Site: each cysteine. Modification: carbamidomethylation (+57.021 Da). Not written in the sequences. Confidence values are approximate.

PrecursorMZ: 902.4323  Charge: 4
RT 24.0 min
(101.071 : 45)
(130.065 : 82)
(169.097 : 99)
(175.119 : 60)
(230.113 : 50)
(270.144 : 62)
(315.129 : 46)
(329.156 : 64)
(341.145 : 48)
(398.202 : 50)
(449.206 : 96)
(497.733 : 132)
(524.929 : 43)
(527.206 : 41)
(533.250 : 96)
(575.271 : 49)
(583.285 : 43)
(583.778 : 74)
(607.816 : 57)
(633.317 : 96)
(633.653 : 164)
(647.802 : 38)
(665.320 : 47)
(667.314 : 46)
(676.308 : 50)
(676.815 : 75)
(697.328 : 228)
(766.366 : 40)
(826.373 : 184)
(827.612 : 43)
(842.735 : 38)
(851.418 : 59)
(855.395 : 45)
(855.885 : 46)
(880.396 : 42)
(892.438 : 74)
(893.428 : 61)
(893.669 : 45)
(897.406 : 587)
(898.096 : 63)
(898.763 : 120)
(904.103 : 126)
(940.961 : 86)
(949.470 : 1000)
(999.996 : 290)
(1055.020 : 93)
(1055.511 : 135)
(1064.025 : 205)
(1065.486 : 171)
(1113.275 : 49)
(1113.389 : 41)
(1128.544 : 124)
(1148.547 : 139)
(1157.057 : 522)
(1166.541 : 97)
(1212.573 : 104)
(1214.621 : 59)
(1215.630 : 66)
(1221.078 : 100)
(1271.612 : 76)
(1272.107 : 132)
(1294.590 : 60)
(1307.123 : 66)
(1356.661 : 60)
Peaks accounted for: [(175.119, "y1 +R"), (1214.621, "y10"), (607.816, "y10^2+"), (665.320, "y11^2+ +D"), (949.470, "y16^2+"), (633.317, "y16^3+"), (999.996, "y17^2+ +T"), (1064.025, "y18^2+ +Q"), (1128.544, "y19^2+ +E"), (1157.057, "y20^2+ +G"), (1221.078, "y21^2+ +Q"), (1271.612, "y22^2+ +T"), (1307.123, "y23^2+ +A"), (904.103, "y24^3+ +P"), (329.156, "b3 +GDR"), (697.328, "b7"), (826.373, "b8 +E"), (897.406, "b9 +A"), (449.206, "b9^2+"), (497.733, "b10^2+ +P"), (1065.486, "b11 +A"), (533.250, "b11^2+"), (1166.541, "b12 +T"), (583.778, "b12^2+"), (1294.590, "b13 +Q"), (647.802, "b13^2+"), (676.308, "b14^2+ +G"), (855.395, "b17^2+ +EQT"), (892.438, "y15-17^2+"), (940.961, "y16-17^2+"), (1055.020, "y18-18^2+"), (1055.511, "y18-17^2+"), (1212.573, "y21-17^2+"), (667.314, "b14-18^2+"), (169.097, "internal AP"), (230.113, "internal TQ"), (270.144, "internal PAT"), (315.129, "internal QGE"), (398.202, "internal PATQ"), (101.071, "immonium Q"), (633.653, "y16^3+ isotope"), (676.815, "b14^2+ isotope"), (1215.630, "y10 isotope"), (1272.107, "y22^2+ isotope")]
Best candidate: GDRPPSSEAPATQGEQTPTEQIDSQSQQVRPER, 0.90
Modifications: none
Molecular formula: C146H236N48O59
Matched intensity: 84%
Bond coverage: 15 of 32
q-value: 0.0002
From protein: Transcription termination factor Rho (rho, P9WHF3)
Species: Mycobacterium tuberculosis
Residues the ladder does not order: G1-R3, P4-S7, P18-I22, S24-E32

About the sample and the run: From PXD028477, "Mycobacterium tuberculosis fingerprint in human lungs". Organisms in this study: Homo sapiens and Mycobacterium tuberculosis H37Rv. The sample: material: exhaled breath condensate; extract: total protein, trypsin digest. enzyme=trypsin. Instrument for these spectra: Q Exactive HF-X.